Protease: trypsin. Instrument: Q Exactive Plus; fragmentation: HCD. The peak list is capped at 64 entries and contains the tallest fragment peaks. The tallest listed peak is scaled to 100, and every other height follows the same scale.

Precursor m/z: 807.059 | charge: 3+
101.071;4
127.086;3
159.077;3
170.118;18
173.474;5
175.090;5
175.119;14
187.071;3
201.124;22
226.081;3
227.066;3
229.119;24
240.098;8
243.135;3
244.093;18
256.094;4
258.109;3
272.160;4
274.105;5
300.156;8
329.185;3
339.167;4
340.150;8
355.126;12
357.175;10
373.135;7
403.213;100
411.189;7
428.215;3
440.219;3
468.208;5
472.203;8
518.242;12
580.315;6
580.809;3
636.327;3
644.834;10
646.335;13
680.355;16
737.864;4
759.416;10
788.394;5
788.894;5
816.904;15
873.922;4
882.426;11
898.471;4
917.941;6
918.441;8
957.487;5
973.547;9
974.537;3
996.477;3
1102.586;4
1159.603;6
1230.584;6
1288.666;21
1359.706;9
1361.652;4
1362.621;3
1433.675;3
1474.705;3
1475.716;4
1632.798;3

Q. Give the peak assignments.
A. 175.119 = y1+ +R, 403.213 = y3+ +PM, 518.242 = y4+ +D, 646.335 = y5+ +K, 759.416 = y6+ +I, 973.547 = y7+ +K[hydroxyisobutyryl], 1102.586 = y8+ +E, 1159.603 = y9+ +G, 580.315 = y9++, 1288.666 = y10+ +E, 644.834 = y10++, 1359.706 = y11+ +A, 680.355 = y11++, 1474.705 = y12+ +D, 737.864 = y12++, 788.394 = y13++ +T, 1632.798 = y14+ +G, 816.904 = y14++, 882.426 = y15++ +M, 917.941 = y16++ +A, 229.119 = b2+ +VE, 357.175 = b3+ +Q, 472.203 = b4+ +D, 636.327 = y10-NH3++, 873.922 = y15-NH3++, 339.167 = b3-H2O+, 340.150 = b3-NH3+, 201.124 = a2+, 329.185 = a3+, 159.077 = internal-GT, 187.071 = internal-DA, 240.098 = internal-EQ-H2O, 244.093 = internal-QD, 256.094 = internal-GTD-H2O, 258.109 = internal-EQ, 274.105 = internal-GTD, 300.156 = internal-DLA, 355.126 = internal-EQD-H2O, 373.135 = internal-EQD, 428.215 = internal-QDLA, 101.071 = imm. Q, 788.894 = y13++ 13C, 918.441 = y16++ 13C, 1475.716 = y12+ 13C

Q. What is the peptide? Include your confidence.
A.
#1 VEQDLAMGTDAEGEK[hydroxyisobutyryl]IKDPMR, 90%

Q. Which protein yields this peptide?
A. Syntaxin-binding protein 1 (Stxbp1, O08599), residues 368 to 388.

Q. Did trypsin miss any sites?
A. n = 1; after K17.

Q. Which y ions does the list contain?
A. y1, y3, y4, y5, y6, y7, y8, y9, y10, y11, y12, y13, y14, y15 and y16.

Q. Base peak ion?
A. It is y3+ at m/z 403.213: the last 3 residues (PMR), charge 1+.